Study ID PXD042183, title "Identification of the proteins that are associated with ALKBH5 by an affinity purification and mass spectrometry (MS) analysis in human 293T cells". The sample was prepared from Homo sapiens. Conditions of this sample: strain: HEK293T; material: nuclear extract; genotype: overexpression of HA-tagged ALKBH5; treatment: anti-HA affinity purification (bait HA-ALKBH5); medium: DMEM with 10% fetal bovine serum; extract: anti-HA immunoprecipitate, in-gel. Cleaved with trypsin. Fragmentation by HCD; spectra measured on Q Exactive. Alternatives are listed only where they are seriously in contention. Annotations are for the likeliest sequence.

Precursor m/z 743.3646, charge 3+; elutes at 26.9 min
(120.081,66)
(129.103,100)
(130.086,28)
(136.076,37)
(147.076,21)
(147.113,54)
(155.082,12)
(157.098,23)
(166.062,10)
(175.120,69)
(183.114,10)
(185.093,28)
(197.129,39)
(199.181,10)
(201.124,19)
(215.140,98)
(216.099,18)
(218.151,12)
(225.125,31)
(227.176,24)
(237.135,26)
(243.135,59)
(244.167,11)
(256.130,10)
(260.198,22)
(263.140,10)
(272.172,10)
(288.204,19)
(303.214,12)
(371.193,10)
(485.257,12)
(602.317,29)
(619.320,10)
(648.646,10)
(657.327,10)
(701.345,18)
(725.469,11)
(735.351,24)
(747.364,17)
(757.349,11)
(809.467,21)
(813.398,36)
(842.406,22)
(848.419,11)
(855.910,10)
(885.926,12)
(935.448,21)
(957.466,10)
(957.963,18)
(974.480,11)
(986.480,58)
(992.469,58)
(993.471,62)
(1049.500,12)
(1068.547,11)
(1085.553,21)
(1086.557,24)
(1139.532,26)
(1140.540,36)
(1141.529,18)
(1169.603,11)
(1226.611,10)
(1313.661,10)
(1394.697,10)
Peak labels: {"175.120": "y1", "657.327": "y13²⁺", "757.349": "b8", "809.467": "y7", "813.398": "y17²⁺", "1068.547": "y10", "1169.603": "y11", "1226.611": "y12", "1313.661": "y13"}
Proposed sequence: SRQSSGPGASSGTSGDHGELVVR
Probability: 0.90
Protein's organism: Homo sapiens | Observed mass: 2227.072 Da | Stretches of unproven order: S1-G6, P7-G8, A9-S10, S14-D16, H17-V22